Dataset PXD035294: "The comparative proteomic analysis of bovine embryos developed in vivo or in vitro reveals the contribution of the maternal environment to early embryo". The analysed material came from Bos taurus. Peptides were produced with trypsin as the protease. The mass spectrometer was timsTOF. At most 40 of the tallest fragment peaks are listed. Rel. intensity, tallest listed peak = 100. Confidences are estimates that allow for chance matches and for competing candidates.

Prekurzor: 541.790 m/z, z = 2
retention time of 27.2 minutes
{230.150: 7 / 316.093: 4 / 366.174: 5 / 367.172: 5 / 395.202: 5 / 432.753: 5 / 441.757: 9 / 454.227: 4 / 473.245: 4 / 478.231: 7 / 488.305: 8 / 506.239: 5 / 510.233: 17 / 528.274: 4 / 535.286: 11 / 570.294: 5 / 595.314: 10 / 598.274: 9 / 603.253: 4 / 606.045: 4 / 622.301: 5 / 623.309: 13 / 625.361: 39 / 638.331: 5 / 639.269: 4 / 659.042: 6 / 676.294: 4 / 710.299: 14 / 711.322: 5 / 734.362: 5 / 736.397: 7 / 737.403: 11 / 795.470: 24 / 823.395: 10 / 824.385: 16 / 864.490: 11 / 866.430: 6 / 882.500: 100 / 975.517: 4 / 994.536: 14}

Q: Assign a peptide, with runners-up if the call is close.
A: AESGLHDILK
Assignment confidence: firm, 99%

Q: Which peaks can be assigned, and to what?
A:
366.174 LHD internal
395.202 SGLH internal
432.753 y8-H2O++
441.757 y8++
488.305 y4
625.361 y5
710.299 b7
795.470 y7
823.395 b8
864.490 y8-H2O
882.500 y8
994.536 y9-NH3

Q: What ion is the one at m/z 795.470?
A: The ion observed at m/z 795.470 is y7. It represents the last 7 residues (GLHDILK), charge 1+.